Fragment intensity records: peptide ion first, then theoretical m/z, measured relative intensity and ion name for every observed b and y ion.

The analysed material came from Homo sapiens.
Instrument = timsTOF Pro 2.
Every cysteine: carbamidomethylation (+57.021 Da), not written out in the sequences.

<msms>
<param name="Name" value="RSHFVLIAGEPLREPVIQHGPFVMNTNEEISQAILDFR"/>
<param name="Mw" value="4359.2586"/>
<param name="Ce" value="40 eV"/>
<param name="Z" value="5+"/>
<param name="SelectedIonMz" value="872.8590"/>
<masses>264.638 322.187 437.214 462.774 475.259 550.298 555.806 627.336 663.382 734.420 740.420 803.447 862.478 940.465 949.510 1022.079 1062.594 1090.608 1110.605 1119.119 1191.637 1434.722 1463.779</masses>
<heights>46.0 39.1 35.6 27.6 73.6 100.0 41.4 11.5 51.7 93.1 49.4 86.2 12.6 27.6 73.6 13.8 26.4 28.7 23.0 47.1 36.8 51.7 56.3</heights>
<ion>"b4^2" "y2" "y3" "b8^2" "y8^2" "y4" "b10^2" "b5" "y5" "y6" "b6" "b14^2" "y7" "y16^2" "y8" "b18^2" "y9" "b19^2" "b10" "b20^2" "y10" "y12" "b26^2"</ion>
</msms>

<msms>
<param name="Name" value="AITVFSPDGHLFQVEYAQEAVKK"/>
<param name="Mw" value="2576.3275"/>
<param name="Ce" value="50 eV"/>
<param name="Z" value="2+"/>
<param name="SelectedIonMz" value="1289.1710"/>
<masses>702.414 773.452 936.515 1292.684 1641.827</masses>
<heights>100.0 50.0 21.7 47.8 26.1</heights>
<ion>"y6" "y7" "y8" "y11" "b15"</ion>
</msms>

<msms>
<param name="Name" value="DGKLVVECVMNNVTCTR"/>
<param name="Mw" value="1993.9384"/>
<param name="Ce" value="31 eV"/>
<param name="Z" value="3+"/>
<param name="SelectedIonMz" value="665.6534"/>
<masses>414.235 436.197 513.303 537.245 566.280 612.372 680.323 741.414 750.356 864.399 901.445 995.440 1131.554</masses>
<heights>40.7 91.5 69.5 86.4 84.8 20.3 100.0 42.4 16.9 66.1 67.8 18.6 18.6</heights>
<ion>"b4" "y3" "b5" "y4" "b10^2" "b6" "b12^2" "b7" "y6" "y7" "b8" "y8" "b10"</ion>
</msms>

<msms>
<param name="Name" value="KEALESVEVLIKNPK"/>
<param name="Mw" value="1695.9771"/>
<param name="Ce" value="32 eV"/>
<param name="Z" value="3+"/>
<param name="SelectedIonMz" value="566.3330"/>
<masses>244.166 356.739 442.266 486.303 563.845 571.309 599.388 628.366 658.341 712.472 757.409 811.540 886.452 940.583 985.520 1039.651 1126.683 1211.688</masses>
<heights>100.0 52.5 27.5 83.7 35.0 32.5 56.2 36.3 28.8 96.2 12.5 12.5 33.7 15.0 51.3 27.5 28.8 32.5</heights>
<ion>"y2" "y6^2" "b4" "y4" "y10^2" "b5" "y5" "y11^2" "b6" "y6" "b7" "y7" "b8" "y8" "b9" "y9" "y10" "b11"</ion>
</msms>

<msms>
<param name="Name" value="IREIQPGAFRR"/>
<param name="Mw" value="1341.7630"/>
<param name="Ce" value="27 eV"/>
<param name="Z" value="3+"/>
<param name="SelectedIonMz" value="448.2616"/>
<masses>270.192 352.204 399.235 472.775 478.288 512.319 537.296 549.326 584.833 606.347 640.378 703.400 794.452 1012.557</masses>
<heights>21.5 100.0 57.9 42.1 22.3 8.3 75.2 24.8 39.7 31.4 42.1 50.4 17.4 47.9</heights>
<ion>"b2" "y6^2" "b3" "y8^2" "y3" "b4" "y9^2" "y4" "b10^2" "y5" "b5" "y6" "b7" "b9"</ion>
</msms>

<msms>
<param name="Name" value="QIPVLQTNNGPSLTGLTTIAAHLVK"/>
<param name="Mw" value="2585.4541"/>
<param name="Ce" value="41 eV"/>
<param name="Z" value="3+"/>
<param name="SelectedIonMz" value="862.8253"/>
<masses>242.150 359.265 438.271 496.324 533.835 551.355 562.345 567.361 638.398 669.411 679.414 751.482 780.461 789.964 852.530 904.007 953.578 954.531 1066.662 1075.102 1123.683 1173.163 1224.731 1337.815 1521.900 1578.921</masses>
<heights>29.0 50.0 71.0 65.8 67.1 100.0 13.2 30.3 76.3 55.3 22.4 54.0 44.7 79.0 32.9 69.7 34.2 44.7 42.1 71.0 97.4 14.5 51.3 68.4 29.0 13.2</heights>
<ion>"b2" "y3" "b4" "y4" "y10^2" "b5" "y11^2" "y5" "y6" "y13^2" "b6" "y7" "b7" "y16^2" "y8" "y18^2" "y9" "y19^2" "y10" "y21^2" "y11" "y23^2" "y12" "y13" "y15" "y16"</ion>
</msms>

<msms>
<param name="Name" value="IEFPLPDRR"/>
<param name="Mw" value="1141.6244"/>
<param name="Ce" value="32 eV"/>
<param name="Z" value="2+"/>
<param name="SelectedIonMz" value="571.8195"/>
<masses>243.134 331.220 390.202 487.255 543.300 600.339 753.437 900.505</masses>
<heights>47.7 100.0 45.9 67.0 22.0 62.4 59.6 10.1</heights>
<ion>"b2" "y2" "b3" "b4" "y4" "b5" "y6" "y7"</ion>
</msms>